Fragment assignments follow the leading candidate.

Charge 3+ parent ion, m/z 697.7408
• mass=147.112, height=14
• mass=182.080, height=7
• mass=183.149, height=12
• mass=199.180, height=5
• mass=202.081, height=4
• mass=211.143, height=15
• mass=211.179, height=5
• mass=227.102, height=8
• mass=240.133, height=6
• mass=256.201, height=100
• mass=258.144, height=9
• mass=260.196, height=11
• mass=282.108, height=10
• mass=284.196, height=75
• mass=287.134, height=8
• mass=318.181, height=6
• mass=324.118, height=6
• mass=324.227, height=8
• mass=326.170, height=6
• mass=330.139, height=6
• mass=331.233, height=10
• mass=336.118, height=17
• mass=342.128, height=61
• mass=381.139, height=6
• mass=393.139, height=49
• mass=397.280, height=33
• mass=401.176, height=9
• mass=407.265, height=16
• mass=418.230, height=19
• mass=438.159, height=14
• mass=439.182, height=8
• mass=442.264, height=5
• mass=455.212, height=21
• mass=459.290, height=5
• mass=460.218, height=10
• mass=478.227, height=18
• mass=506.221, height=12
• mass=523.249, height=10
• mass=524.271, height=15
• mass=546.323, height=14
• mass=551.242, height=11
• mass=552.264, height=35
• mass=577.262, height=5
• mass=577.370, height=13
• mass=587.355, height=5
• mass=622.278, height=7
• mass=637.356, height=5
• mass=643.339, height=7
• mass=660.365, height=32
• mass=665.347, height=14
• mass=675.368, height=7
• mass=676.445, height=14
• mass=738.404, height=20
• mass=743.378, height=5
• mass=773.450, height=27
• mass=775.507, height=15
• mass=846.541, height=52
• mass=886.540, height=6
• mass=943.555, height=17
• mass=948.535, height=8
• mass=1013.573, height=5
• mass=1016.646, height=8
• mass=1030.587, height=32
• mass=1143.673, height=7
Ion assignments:
- y(1) +K, 147.112
- y(2) +L, 260.196
- y(3) +A, 331.233
- y(4) +Q, 459.290
- y(5) +S, 546.323
- y(6) +N, 660.365
- y(7) +L, 773.450
- y(8) +L, 886.540
- y(9) +G, 943.555
- y(10) +S, 1030.587
- y(11) +I, 1143.673
- b(2) +[Carbamidomethyl]-LL, 284.196
- b(3) +L, 397.280
- b(6) +PED, 738.404
- b(8) +PL, 948.535
- y(4)-17, 442.264
- y(6)-17, 643.339
- a(2), 256.201
- int LP-28, 183.149
- int NS, 202.081
- int LP, 211.143
- int PE, 227.102
- int ISG-18, 240.133
- int ISG, 258.144
- int SQA, 287.134
- int PED-18, 324.118
- int LLP, 324.227
- int DPL, 326.170
- int NSQ, 330.139
- int PED, 342.128
- int NSQA, 401.176
- int PEDP, 439.182
- int LPED, 455.212
- int PEDPL, 552.264
- int PEDPLI, 665.347
Peptide call: [Carbamidomethyl]-LLLPEDPLISGLLNSQALK
How sure: moderate
Competing matches: none close
Neutral mass: 2090.201 Da

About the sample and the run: Sample conditions: genotype: wild type. The proteins underwent trypsin digestion. Dissociation method: HCD.